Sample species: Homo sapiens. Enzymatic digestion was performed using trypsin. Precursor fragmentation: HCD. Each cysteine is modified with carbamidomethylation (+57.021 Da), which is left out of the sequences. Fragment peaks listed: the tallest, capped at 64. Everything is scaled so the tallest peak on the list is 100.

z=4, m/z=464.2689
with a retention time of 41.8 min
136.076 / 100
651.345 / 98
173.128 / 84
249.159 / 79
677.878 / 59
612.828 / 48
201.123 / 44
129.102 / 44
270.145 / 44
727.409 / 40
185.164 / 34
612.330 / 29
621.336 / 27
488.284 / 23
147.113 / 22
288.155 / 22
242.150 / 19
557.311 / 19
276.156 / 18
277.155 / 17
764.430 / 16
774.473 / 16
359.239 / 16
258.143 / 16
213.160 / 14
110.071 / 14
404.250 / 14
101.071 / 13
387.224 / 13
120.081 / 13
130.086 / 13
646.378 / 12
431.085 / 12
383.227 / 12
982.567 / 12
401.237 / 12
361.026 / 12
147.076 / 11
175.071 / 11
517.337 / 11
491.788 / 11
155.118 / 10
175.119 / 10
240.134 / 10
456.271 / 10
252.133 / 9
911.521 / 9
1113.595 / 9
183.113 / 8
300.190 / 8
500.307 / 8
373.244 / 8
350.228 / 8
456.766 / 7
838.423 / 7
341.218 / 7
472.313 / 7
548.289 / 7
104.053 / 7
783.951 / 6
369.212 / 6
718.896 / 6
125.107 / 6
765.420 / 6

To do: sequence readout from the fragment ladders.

The neutral mass of the precursor (m/z 464.2689, 4+) is 1853.046 Da.

y ladder as read from the C-terminus, with water plus a proton (19.018) as the base:
y1 147.113: +128.095 = K
y2 276.156: +129.043 = E
y3 404.250: +128.094 = K
y4 517.337: +113.087 = L/I
y5 646.378: +129.041 = E
y6 774.473: +128.095 = K
y7 911.521: +137.048 = H
y8 982.567: +71.046 = A
y9 1113.595: +131.028 = M
Spacing between the final y ion and MH+: 740.46 = residues not identified by this step

b ladder (N-terminus first), start = proton (1.007):
b2 201.123: +200.116 = tentatively L/I + S, or T + V, order unknown
b3 288.155: +87.032 = S
b4 401.237: +113.082 = L/I
b5 500.307: +99.070 = V

Across the two ladders, b 500.307 to the complement of y 1113.595: 241.16 = tentatively K + L/I, or L/I + Q, order unknown

Sequence with mass gaps: (200.116 Da)SLV(241.16 Da)MAHKELKEK. Mass does not tell L from I, so L stands for either.

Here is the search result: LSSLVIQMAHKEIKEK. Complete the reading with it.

Gap 200.116 -> LS (200.116)
Gap 241.16 -> IQ (241.143)
The peptide's calculated mass is 1853.044 Da.

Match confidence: 0.99
Annotated peaks:
173.128	a2
677.878	y11++
612.828	y10-NH3++
201.123	b2
129.102	y1-H2O
270.145	b3-H2O
727.409	y12++
185.164	LV-CO internal
612.330	y10-H2O++
621.336	y10++
147.113	y1
288.155	b3
242.150	IQ internal
557.311	y9++
276.156	y2
774.473	y6
258.143	y2-H2O
213.160	LV internal
110.071	imm H
404.250	y3
101.071	imm Q
387.224	y3-NH3
130.086	y1-NH3
646.378	y5
383.227	b4-H2O
982.567	y8
401.237	b4
147.076	SS-CO internal
175.071	SS internal
517.337	y4
491.788	y8++
456.271	y7++
911.521	y7
1113.595	y9
183.113	b2-H2O
300.190	SLV internal
500.307	b5
373.244	a4
341.218	VIQ internal
472.313	a5
104.053	imm M
783.951	y13++
718.896	y12-NH3++